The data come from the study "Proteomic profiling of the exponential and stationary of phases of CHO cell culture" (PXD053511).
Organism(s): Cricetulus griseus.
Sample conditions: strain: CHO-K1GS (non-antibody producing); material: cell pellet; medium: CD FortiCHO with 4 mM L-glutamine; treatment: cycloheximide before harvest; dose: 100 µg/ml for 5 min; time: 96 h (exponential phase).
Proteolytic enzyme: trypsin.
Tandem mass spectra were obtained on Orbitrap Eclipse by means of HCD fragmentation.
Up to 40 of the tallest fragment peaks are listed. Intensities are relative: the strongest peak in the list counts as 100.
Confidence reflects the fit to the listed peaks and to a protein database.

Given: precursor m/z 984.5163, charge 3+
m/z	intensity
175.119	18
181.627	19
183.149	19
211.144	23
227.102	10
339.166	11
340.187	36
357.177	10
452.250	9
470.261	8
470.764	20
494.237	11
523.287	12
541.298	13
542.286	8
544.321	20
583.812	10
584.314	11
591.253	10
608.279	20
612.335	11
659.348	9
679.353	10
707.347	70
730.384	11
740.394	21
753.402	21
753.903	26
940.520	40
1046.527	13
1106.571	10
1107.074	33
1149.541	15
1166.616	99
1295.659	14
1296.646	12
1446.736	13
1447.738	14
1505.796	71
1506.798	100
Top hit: EVGALAAQPGGPGQNVPLEPEPLADQQLR 90%
Elemental formula: C128H207N37O43
Precursor error: +4.1 ppm
Share of listed intensity explained: 77%
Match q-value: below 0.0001
Neutral mass: 2950.527 Da
Order not fixed by the main ion series: E1-A4, P9-V16, P17-L18, P20-E21, P22-L23, Q26-L28
Assigned peaks:
175.119	18	y1
181.627	19	?
183.149	19	internal-PL-28
211.144	23	internal-PL
227.102	10	internal-EP
339.166	11	b4-18
340.187	36	internal-PLE
357.177	10	b4
452.250	9	b5-18
470.261	8	b5
470.764	20	y8^2
494.237	11	internal-PGGPGQ
523.287	12	b6-18
541.298	13	b6
542.286	8	?
544.321	20	y4
583.812	10	y10^2
584.314	11	y10^2 13C
591.253	10	?
608.279	20	?
612.335	11	b7
659.348	9	y5
679.353	10	?
707.347	70	?
730.384	11	y6
740.394	21	b8
753.402	21	y13^2
753.903	26	y13^2 13C
940.520	40	y8
1046.527	13	?
1106.571	10	y21^2
1107.074	33	?
1149.541	15	?
1166.616	99	y10
1295.659	14	y11
1296.646	12	?
1446.736	13	b16
1447.738	14	b16 13C
1505.796	71	y13
1506.798	100	y13 13C